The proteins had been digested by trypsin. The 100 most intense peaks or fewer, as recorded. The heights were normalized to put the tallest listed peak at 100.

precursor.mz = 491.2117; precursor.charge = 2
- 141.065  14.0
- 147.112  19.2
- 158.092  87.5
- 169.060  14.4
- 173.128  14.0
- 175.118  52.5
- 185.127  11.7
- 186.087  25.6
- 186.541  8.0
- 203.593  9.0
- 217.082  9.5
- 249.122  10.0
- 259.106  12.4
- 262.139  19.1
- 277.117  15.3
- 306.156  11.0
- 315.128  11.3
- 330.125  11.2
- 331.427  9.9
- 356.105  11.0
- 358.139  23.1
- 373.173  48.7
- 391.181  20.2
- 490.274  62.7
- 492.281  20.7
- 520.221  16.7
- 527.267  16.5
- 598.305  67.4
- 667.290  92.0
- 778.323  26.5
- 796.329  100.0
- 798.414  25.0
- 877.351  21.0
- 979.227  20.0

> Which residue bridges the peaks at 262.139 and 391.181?
The two peaks differ by 129.042; this matches glutamate (E), residue mass 129.043.

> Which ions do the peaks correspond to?
147.112: y1
262.139: y2
391.181: y3
520.221: y4
667.290: y5
796.329: y6
186.087: b2
315.128: b3
373.173: y3-H2O
778.323: y6-H2O
169.060: b2-NH3
158.092: a2
249.122: int. EF-CO
259.106: int. EF-H2O
277.117: int. EF

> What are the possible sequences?
NAEFEEDK
Match confidence: very high, 99%

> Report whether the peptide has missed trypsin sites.
No, none.